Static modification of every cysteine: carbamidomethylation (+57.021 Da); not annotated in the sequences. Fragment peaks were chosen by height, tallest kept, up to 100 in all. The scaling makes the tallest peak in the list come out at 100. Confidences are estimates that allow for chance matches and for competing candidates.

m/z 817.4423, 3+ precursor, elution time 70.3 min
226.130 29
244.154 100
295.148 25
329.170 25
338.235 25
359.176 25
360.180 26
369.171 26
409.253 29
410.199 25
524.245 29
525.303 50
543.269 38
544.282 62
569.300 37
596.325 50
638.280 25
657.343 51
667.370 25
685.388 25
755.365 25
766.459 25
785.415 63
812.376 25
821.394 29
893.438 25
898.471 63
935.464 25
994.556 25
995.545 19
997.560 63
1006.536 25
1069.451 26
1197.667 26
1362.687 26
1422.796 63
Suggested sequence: GAITSIAALDDPQSIVLQLGQDPK (prob. 90%)
Modifications: none
Formula: C107H180N28O37
Monoisotopic mass: 2449.3064 Da
Precursor mass error: -0.5 ppm
Backbone bonds with an ion: 6 of 23
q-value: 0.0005
Protein: Endoglin (Eng, Q63961)
Position in protein: 156-179
Precursor neutral mass: 2449.305 Da
Fragment ions: 544.282: y5 | 785.415: y7 | 997.560: y9 | 1197.667: y11 | 1422.796: y13 | 685.388: b8 | 525.303: b6-H2O | 667.370: b8-H2O

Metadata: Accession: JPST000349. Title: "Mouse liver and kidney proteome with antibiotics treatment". The origin of the sample is Mus musculus. Liver and kidney membrane fractions (crude and plasma membrane), digested and analysed on a TripleTOF 5600 in information-dependent acquisition mode. Recorded for this sample: material: liver. Peptides were produced with trypsin as the protease. Measurements were performed with TripleTOF 5600 as the instrument.